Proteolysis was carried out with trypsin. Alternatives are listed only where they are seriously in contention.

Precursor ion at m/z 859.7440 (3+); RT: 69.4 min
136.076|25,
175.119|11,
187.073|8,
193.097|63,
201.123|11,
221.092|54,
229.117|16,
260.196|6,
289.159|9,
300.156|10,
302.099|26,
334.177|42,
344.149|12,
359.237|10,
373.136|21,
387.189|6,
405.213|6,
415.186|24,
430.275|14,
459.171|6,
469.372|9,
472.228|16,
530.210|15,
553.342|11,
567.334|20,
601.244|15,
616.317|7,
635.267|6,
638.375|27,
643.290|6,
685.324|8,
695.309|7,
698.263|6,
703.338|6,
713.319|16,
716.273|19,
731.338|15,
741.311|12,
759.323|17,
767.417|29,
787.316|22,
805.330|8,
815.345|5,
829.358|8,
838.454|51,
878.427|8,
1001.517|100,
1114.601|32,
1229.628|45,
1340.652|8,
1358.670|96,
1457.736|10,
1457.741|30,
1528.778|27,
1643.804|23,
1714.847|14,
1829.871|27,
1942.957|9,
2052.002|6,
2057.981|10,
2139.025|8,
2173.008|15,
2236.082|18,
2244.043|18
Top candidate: unassigned
Neutral mass: 2576.210 Da